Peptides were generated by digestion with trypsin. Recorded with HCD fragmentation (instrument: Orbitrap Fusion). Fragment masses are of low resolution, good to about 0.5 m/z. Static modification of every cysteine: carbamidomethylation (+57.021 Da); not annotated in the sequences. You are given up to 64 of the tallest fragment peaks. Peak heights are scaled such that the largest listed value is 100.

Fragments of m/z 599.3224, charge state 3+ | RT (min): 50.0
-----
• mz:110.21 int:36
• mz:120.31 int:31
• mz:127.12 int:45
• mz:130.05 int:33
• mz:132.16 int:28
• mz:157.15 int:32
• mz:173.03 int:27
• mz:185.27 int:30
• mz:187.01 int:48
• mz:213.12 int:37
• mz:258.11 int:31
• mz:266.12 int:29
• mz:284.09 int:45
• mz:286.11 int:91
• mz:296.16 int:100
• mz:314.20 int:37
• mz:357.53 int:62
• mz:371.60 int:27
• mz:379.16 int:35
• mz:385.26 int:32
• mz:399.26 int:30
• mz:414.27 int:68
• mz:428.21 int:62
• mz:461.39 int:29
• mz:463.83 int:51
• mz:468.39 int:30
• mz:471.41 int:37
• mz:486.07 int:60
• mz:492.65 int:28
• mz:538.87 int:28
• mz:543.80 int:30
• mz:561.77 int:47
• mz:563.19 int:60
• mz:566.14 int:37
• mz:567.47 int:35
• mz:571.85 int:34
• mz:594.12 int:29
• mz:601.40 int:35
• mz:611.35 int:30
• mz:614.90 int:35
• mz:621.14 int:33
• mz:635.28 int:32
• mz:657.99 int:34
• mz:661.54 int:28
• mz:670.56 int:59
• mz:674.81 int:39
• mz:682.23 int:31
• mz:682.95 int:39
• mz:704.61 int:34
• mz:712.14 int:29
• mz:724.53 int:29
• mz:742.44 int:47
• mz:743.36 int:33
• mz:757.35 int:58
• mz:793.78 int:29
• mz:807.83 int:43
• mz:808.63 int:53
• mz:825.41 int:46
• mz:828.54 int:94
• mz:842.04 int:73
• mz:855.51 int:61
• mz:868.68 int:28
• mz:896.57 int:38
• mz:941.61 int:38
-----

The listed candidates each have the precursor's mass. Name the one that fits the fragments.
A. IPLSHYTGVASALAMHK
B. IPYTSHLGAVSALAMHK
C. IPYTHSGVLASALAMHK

Answer: C, IPYTHSGVLASALAMHK. b and y ions matched: 12 for A, 12 for B and 16 for C.

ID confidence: near certain
Fragment annotation:
mz,ion
110.21,imm. H
266.12,y2-H2O+
284.09,y2+
428.21,b8++
471.41,y9++
486.07,y4+
661.54,y13++
670.56,y6+
712.14,y14++
757.35,y7+ or b15++
793.78,y15++
825.41,b16++
828.54,y8+
842.04,y16++
855.51,b8+
941.61,y9+